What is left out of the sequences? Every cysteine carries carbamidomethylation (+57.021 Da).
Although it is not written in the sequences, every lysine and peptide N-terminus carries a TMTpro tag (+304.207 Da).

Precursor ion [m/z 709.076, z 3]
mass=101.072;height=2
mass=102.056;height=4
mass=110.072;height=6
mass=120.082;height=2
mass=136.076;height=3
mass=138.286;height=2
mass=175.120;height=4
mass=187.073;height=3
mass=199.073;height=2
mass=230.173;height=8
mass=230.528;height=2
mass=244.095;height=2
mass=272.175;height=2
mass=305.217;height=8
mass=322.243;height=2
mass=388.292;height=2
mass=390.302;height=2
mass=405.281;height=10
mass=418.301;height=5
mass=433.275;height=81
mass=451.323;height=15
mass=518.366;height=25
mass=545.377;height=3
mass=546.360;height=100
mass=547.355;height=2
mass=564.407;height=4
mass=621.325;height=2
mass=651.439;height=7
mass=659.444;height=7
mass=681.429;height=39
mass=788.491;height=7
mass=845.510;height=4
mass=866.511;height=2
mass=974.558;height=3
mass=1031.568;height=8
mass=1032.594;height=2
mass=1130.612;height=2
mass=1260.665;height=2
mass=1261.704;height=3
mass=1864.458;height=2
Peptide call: LQIEGEGVESQSIK
Chance of being right: 0.99
Elemental formula: C80[13C]14H159N19[15N]4O31; Monoisotopic mass: 2124.1923 Da; Matched intensity: 53%; Bonds covered: 10 of 13; Neutral mass: 2124.206 Da; Order not fixed by the main ion series: V8-Q11
Peak identities:
101.072,imm Q
102.056,imm E
187.073,int(EG)
244.095,int(GEG)
305.217,intact tag
390.302,a1
418.301,b1
451.323,y1
518.366,a2
546.360,b2
564.407,y2
651.439,y3
659.444,b3
788.491,b4
845.510,b5
974.558,b6
1031.568,b7

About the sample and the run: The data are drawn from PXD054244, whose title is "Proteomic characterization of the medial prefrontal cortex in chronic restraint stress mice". The sample originates from Mus musculus. Conditions of this sample: material: medial prefrontal cortex. Proteolysis was carried out with trypsin. Spectra were acquired on Orbitrap Fusion Lumos.